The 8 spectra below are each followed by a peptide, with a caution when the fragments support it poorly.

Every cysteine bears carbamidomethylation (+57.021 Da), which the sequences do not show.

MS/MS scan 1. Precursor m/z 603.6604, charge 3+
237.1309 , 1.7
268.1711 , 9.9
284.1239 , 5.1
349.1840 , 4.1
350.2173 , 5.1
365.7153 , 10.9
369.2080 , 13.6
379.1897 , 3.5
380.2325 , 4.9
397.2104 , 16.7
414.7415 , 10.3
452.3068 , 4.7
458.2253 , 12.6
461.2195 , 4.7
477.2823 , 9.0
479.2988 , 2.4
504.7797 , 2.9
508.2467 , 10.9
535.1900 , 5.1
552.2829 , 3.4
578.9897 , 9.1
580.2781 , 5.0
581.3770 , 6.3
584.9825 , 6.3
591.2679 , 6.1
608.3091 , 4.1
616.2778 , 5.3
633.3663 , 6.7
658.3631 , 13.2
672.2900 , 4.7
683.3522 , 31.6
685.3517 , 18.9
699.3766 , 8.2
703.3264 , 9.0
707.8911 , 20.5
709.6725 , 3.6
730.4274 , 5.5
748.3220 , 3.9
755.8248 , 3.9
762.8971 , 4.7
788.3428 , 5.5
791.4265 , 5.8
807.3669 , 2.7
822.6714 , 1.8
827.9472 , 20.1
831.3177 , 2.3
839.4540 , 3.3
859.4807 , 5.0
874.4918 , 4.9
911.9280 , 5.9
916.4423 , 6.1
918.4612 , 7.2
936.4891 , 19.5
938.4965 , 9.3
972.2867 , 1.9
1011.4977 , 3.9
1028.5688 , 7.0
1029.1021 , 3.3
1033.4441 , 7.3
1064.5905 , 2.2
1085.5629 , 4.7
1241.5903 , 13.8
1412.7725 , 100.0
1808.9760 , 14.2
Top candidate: GPLEPGPPKPGVPQEPGR
Confidence: probable
Calculated monoisotopic mass: 1807.9581 Da; Share of listed intensity explained: 43%; Bond coverage: 6 of 17; Protein: RanBP-type and C3HC4-type zinc finger-containing protein 1 (RBCK1, Q9BYM8); Protein positions: 166-183; Observed mass: 1807.959 Da
Peak identities: 683.3522 y6, 936.4891 y9, 1064.5905 y10, 658.3631 y13^2, 1412.7725 y14, 827.9472 y16^2, 397.2104 b4, 762.8971 y15-NH3^2, 1808.9760 precursor, 284.1239 int. EPG, 380.2325 int. GPPK, 477.2823 int. PGPPK, 479.2988 int. PKPGV, 608.3091 int. PGVPQE

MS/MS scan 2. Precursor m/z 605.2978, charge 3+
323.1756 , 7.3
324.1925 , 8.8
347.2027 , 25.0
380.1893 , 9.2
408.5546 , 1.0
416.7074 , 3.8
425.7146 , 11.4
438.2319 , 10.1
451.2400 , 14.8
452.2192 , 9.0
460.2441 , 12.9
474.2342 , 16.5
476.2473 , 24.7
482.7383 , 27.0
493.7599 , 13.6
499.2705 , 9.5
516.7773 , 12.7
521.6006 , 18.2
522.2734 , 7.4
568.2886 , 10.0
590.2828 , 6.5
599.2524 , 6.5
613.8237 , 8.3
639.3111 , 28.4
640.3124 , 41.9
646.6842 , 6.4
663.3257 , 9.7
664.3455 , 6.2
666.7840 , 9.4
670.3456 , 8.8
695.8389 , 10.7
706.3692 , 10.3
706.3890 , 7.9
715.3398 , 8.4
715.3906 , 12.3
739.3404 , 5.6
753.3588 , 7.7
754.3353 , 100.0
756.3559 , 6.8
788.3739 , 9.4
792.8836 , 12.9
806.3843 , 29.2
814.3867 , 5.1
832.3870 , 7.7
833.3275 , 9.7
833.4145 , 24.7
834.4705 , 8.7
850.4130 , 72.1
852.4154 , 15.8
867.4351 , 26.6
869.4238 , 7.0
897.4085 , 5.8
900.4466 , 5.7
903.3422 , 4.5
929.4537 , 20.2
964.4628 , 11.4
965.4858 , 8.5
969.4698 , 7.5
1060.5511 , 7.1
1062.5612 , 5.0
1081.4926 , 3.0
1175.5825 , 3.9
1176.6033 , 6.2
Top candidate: YFLHTSTPLDYEATR
Confidence: secure
Calculated monoisotopic mass: 1812.8683 Da; Share of listed intensity explained: 47%; Bond coverage: 7 of 14; Protein: Protocadherin-7 (PCDH7, O60245); Protein positions: 485-499; Observed mass: 1812.872 Da
Peak identities: 347.2027 y3, 476.2473 y4, 639.3111 y5, 754.3353 y6, 867.4351 y7, 964.4628 y8, 482.7383 y8^2, 695.8389 y12^2, 850.4130 b7, 425.7146 b7^2, 474.2342 b8^2, 1060.5511 b9, 1175.5825 b10, 832.3870 b7-H2O, 416.7074 b7-H2O^2, 929.4537 b8-H2O, 499.2705 int. FLHT

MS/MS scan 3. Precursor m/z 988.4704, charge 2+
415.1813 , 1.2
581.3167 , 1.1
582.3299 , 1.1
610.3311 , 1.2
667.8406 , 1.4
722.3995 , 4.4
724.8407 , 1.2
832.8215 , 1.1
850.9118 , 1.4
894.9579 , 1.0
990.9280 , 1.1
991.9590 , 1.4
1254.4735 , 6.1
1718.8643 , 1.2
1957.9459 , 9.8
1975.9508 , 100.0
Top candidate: EEGVIDSSDKEIVAEAER
Confidence: uncertain
Observed mass: 1974.926 Da
Peak identities: 724.8407 y13^2, 415.1813 b4, 850.9118 y16-NH3^2, 1975.9508 precursor

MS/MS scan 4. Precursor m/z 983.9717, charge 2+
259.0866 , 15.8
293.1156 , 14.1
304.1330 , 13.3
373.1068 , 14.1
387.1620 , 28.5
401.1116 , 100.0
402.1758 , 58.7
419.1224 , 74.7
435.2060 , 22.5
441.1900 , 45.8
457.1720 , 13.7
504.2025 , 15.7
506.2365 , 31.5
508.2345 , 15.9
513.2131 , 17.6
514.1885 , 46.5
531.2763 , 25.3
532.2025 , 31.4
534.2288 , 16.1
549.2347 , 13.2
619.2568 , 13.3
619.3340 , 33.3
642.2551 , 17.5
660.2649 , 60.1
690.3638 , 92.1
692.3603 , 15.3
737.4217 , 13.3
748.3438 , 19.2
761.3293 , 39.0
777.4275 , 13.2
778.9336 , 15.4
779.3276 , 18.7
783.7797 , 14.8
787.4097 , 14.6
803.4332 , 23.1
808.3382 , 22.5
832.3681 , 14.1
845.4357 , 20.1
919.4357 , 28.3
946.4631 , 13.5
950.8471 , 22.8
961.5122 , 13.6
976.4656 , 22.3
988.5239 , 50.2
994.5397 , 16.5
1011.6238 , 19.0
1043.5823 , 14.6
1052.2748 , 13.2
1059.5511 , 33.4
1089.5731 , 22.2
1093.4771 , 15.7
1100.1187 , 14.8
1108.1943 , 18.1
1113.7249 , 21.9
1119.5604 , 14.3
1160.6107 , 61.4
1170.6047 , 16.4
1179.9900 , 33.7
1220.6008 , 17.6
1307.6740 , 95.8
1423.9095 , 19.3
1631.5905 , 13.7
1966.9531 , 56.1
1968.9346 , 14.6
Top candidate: EECLQFTANALALAMER
Confidence: secure
Calculated monoisotopic mass: 1965.9288 Da; Share of listed intensity explained: 47%; Bond coverage: 13 of 16; Protein: Proteasome subunit beta type-6 (PSMB6, P28072); Protein positions: 184-200; Observed mass: 1965.929 Da
Peak identities: 435.2060 y3, 506.2365 y4, 619.3340 y5, 690.3638 y6, 803.4332 y7, 988.5239 y9, 1059.5511 y10, 1160.6107 y11, 1307.6740 y12, 919.4357 y16^2, 419.1224 b3, 532.2025 b4, 660.2649 b5, 1093.4771 b9, 401.1116 b3-H2O, 514.1885 b4-H2O, 642.2551 b5-H2O

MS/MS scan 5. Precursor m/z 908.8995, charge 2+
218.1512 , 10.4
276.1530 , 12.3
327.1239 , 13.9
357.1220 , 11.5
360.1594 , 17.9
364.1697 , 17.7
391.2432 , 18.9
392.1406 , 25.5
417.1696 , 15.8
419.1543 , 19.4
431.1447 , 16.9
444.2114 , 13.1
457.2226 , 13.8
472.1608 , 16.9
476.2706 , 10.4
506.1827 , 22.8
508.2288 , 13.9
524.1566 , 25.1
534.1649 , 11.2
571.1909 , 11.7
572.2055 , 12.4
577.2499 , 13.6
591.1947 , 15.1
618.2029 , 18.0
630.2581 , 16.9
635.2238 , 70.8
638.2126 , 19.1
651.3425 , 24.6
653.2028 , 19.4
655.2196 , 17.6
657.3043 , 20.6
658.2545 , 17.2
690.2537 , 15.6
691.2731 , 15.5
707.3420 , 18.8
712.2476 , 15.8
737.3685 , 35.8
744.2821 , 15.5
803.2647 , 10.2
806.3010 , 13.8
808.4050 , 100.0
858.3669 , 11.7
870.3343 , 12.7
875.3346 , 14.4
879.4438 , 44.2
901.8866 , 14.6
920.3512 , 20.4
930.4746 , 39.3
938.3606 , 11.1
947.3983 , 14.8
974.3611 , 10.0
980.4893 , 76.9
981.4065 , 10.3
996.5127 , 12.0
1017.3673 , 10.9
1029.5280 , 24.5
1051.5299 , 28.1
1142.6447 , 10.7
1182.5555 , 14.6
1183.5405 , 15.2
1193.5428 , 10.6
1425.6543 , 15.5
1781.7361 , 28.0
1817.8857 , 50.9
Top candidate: MAESSESFTMASSPAQR
Confidence: uncertain
Observed mass: 1815.784 Da
Peak identities: 1182.5555 y11, 419.1543 b4, 506.1827 b5, 635.2238 b6

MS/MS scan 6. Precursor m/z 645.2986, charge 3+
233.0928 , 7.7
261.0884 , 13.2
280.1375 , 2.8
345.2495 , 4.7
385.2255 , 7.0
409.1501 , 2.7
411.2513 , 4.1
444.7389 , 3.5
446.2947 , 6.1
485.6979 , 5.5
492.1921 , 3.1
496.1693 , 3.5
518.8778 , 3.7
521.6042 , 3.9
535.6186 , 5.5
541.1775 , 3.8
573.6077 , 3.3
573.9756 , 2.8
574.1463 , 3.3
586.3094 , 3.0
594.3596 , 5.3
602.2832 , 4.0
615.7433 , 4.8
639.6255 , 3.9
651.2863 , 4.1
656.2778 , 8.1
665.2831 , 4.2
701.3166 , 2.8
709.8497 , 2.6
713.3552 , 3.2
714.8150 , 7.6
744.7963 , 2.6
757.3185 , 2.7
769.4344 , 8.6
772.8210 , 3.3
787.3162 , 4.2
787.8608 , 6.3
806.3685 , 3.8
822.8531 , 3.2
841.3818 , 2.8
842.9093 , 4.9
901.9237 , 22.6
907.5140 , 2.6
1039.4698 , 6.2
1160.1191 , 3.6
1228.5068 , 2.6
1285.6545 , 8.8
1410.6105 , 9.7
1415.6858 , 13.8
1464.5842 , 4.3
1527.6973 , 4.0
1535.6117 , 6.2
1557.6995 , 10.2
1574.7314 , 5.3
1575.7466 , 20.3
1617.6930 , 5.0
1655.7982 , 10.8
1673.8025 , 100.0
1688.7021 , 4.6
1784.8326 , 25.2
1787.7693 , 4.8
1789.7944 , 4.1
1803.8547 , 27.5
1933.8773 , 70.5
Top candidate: MEVCENHQHWHTVVK
Confidence: secure
Calculated monoisotopic mass: 1932.8723 Da; Share of listed intensity explained: 59%; Bond coverage: 10 of 14; Protein: Amyloid beta precursor like protein 2 (APLP2, Q06481); Protein positions: 157-171; Observed mass: 1932.874 Da
Peak identities: 345.2495 y3, 446.2947 y4, 769.4344 y6, 385.2255 y6^2, 586.3094 y9^2, 1285.6545 y10, 1574.7314 y12, 787.8608 y12^2, 1673.8025 y13, 901.9237 y14^2, 261.0884 b2, 744.7963 b11^2, 1688.7021 b13, 1787.7693 b14, 444.7389 y7-H2O^2, 1557.6995 y12-NH3, 1655.7982 y13-H2O, 1784.8326 y14-H2O, 233.0928 a2, 639.6255 precursor-NH3^3, 1933.8773 precursor

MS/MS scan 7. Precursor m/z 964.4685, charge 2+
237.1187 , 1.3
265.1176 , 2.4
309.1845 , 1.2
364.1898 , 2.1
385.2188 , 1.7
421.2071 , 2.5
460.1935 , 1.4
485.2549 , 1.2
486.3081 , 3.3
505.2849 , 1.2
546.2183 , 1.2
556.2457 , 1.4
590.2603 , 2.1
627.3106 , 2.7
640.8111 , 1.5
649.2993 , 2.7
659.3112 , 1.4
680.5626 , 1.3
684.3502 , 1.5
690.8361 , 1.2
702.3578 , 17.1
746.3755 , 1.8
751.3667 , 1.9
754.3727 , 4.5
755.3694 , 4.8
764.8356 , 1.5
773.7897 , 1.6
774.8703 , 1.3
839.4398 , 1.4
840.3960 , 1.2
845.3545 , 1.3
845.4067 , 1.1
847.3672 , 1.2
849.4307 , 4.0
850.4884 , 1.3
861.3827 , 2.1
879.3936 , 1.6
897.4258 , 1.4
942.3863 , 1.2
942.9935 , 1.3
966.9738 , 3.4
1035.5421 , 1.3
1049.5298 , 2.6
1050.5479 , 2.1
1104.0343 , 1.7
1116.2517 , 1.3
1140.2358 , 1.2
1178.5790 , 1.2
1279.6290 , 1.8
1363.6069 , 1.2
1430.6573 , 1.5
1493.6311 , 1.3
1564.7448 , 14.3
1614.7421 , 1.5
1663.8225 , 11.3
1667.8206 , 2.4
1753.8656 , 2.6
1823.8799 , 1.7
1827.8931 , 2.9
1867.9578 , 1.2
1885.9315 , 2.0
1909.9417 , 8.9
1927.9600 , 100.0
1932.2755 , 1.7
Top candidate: TYVGPMTESLFPGYHTK
Confidence: secure
Calculated monoisotopic mass: 1926.9186 Da; Share of listed intensity explained: 29%; Bond coverage: 9 of 16; Protein: Multifunctional procollagen lysine hydroxylase and glycosyltransferase LH3 (PLOD3, O60568); Protein positions: 629-645; Observed mass: 1926.922 Da
Peak identities: 385.2188 y3, 702.3578 y6, 849.4307 y7, 1049.5298 y9, 1178.5790 y10, 1279.6290 y11, 754.3727 y13^2, 1564.7448 y14, 1663.8225 y15, 265.1176 b2, 364.1898 b3, 421.2071 b4, 649.2993 b6, 879.3936 b8, 684.3502 y6-H2O, 861.3827 b8-H2O, 237.1187 a2, 546.2183 int. PMTES

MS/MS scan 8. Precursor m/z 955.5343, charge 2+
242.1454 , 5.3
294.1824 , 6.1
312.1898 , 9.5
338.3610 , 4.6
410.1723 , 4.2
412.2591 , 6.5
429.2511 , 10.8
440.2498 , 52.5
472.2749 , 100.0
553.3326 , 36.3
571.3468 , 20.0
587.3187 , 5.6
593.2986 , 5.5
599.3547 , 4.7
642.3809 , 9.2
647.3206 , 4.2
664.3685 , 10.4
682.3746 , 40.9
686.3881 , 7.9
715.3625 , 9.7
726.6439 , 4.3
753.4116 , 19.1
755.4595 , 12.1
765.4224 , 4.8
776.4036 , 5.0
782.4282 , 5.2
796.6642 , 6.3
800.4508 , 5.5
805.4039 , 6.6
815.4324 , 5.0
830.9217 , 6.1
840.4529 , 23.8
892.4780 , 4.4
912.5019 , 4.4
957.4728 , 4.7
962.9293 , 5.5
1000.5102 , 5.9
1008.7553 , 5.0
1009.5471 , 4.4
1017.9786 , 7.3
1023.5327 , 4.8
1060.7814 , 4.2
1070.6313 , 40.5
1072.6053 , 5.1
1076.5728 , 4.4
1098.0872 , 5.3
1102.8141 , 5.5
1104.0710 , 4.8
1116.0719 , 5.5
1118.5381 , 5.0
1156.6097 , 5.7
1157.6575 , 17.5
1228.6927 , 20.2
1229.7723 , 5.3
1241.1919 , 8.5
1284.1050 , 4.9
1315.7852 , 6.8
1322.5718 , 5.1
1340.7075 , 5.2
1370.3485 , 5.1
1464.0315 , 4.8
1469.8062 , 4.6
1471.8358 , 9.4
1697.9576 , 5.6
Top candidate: LDPITGRSRGFGFVLFK
Confidence: probable
Calculated monoisotopic mass: 1909.0574 Da; Share of listed intensity explained: 18%; Bond coverage: 4 of 16; Protein: Heterogeneous nuclear ribonucleoprotein D0 (HNRNPD, Q14103); Protein positions: 130-146; Observed mass: 1909.054 Da
Peak identities: 294.1824 y2, 1070.6313 y9, 1157.6575 y10, 1471.8358 y13, 753.4116 b7, 840.4529 b8, 800.4508 b15-NH3^2

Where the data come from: Species: Homo sapiens. Proteolytic enzyme: trypsin. Acquisition was done on timsTOF Pro. Processing: isotope clusters collapsed and converted to charge 1; other peaks left as measured.